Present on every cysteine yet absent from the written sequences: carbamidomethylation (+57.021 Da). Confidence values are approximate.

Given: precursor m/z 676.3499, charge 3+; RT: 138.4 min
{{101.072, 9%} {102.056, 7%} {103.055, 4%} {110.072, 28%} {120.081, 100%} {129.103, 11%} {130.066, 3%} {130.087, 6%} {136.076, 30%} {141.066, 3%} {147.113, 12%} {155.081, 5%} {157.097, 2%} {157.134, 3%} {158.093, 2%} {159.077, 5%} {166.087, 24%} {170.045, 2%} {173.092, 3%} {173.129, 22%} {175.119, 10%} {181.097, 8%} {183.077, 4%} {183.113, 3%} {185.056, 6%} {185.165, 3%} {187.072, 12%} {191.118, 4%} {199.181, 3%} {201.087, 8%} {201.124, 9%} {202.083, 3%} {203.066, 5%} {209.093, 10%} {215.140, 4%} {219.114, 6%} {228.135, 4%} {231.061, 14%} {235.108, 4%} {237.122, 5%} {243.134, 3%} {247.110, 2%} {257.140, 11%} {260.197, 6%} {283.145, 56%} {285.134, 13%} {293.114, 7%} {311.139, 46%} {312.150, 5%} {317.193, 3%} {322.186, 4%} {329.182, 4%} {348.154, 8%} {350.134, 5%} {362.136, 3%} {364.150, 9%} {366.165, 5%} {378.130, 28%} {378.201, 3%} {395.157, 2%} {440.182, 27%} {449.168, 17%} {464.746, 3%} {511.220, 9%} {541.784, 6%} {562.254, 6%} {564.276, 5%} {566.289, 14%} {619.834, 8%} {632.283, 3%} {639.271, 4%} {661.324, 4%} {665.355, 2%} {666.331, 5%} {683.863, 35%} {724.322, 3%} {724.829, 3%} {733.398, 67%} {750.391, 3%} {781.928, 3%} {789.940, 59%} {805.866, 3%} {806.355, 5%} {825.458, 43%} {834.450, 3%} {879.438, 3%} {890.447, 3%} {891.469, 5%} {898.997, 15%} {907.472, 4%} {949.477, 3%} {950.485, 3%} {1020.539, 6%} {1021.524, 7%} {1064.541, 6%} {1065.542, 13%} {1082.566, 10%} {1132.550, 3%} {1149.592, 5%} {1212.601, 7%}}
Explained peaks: 120.081 imm F; 733.398 y14²⁺; 789.940 y15²⁺; 825.458 y16²⁺; 683.863 b13²⁺; 378.130 b3; 173.129 int LS-CO; 449.168 b4; 898.997 y17²⁺; 231.061 b2; 1065.542 y11-NH3; 1082.566 y11; 175.119 y1; 101.072 imm Q; 201.124 int LS; 201.087 int EA; 619.834 y12²⁺; 102.056 imm E; 541.784 y11²⁺; 562.254 b5; 219.114 int FA; 1064.541 y11-H2O; 203.066 a2; 350.134 a3; 155.081 int PG; 191.118 int FA-CO; 183.077 int EA-H2O; 661.324 b6; 228.135 int VQ; 329.182 int LSQ; 173.092 int EA-CO; 317.193 y3; 464.746 y9²⁺; 183.113 int LS-H2O; 158.093 y1-NH3
Potential peptides:
1. DDFALVQRPGPGLSQEAAR (99%)
Mods: none
Formula: C87H139N27O29
Calculated mass: 2026.0232 Da
Mass error: +2.3 ppm
Bond coverage: 11 of 18
Taxon: Homo sapiens
Neutral mass: 2026.028 Da

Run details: Sample organism: Homo sapiens. Digestion: trypsin. Fragmentation used: HCD.